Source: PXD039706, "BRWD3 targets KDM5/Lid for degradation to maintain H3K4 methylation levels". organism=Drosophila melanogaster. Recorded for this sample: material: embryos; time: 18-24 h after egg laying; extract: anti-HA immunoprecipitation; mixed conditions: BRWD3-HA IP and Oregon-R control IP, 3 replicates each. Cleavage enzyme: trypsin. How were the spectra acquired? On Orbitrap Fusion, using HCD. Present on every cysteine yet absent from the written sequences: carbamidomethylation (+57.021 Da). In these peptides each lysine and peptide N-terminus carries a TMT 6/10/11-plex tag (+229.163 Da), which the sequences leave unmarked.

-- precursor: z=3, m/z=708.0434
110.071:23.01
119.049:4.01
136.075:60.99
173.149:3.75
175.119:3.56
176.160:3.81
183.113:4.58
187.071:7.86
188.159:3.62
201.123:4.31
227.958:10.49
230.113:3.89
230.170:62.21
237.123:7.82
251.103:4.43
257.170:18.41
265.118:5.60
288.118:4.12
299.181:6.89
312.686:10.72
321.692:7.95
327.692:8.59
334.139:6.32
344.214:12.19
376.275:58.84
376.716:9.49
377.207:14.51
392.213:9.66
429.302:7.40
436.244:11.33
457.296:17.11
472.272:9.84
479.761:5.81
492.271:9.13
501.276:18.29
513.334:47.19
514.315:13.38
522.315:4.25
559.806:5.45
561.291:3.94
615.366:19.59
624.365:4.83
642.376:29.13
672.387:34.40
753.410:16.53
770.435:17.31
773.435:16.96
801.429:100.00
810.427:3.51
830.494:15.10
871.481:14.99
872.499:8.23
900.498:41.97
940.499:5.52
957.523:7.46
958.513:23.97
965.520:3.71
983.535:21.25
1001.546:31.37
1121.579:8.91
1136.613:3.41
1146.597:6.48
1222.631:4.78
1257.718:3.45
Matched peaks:
110.071,immonium H
136.075,immonium Y
183.113,VT-18 internal
187.071,GE internal
201.123,VT internal
230.113,TQ internal
230.170,tag ion
237.123,TY-28 internal
251.103,YS internal
257.170,y2(2+)
265.118,TY internal
288.118,TGE internal
312.686,y3-18(2+)
321.692,y3(2+)
344.214,b1
376.275,y1
376.716,y4-18(2+)
377.207,y4-17(2+)
429.302,a2
436.244,y5(2+)
457.296,b2
479.761,y6(2+)
513.334,y2
514.315,b3
561.291,y7(2+)
615.366,b4
624.365,y3-18
642.376,y3
672.387,b5
753.410,y4-17
770.435,y4
773.435,a6
801.429,b6
871.481,y5
872.499,a7
900.498,b7
940.499,y6-18
958.513,y6
983.535,b8-18
1001.546,b8
1121.579,y7
1146.597,b9-18
1222.631,y8
Proposed peptides: {"NLGTGEVTYSTQEHK": 0.99}
Modified residues: only the fixed ones
Monoisotopic mass: 2121.1108 Da
Error: -1.1 ppm
Explained intensity: 85%
Bonds covered: 14 of 14
Residues the ladder does not order: none